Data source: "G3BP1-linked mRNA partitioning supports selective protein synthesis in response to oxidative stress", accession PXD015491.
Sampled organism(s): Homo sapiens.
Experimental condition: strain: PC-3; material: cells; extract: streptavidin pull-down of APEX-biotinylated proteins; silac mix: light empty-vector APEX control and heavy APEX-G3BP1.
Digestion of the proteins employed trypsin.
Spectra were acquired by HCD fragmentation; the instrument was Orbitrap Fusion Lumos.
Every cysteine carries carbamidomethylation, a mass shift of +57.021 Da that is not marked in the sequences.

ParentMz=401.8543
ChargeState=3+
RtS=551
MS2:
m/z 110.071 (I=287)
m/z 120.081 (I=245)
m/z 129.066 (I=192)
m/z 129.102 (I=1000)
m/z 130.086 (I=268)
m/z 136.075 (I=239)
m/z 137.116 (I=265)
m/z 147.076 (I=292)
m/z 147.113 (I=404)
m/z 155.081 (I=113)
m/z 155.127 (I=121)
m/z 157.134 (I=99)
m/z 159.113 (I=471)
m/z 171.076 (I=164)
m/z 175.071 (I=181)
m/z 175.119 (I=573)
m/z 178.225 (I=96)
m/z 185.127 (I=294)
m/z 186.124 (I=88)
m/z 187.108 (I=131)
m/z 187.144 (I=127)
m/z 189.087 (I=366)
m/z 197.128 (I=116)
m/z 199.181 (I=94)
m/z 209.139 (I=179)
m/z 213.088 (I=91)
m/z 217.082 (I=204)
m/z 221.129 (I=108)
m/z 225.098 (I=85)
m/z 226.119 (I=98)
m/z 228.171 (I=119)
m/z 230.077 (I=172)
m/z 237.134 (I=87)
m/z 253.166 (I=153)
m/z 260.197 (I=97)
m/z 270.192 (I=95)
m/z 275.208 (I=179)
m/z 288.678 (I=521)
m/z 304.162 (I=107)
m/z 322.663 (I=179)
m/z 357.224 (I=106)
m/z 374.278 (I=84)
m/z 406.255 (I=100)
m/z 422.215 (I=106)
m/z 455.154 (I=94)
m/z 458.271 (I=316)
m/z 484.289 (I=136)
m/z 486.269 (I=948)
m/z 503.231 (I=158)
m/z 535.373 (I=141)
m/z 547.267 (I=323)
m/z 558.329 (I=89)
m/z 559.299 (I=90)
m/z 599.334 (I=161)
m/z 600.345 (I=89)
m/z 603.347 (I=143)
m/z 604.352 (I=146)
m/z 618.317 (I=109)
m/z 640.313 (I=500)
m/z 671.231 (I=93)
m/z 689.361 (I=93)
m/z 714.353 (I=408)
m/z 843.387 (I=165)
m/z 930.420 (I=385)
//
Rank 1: SSVSEDDSHLK, 0.99
Molecular formula: C48H78N14O22 | Backbone bonds with an ion: 7 of 10 | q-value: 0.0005 | Protein: Unconventional myosin-Vc (MYO5C, Q9NQX4) | Position in protein: 346-356 | Neutral mass: 1202.541 Da | Order not fixed by the main ion series: S8-H9
Peak annotations: immonium H 110.071, y1-18 129.102, y1-17 130.086, a2 147.076, y1 147.113, b2 175.071, y2 260.197, y4 484.289, y6 714.353, y7 843.387, y8 930.420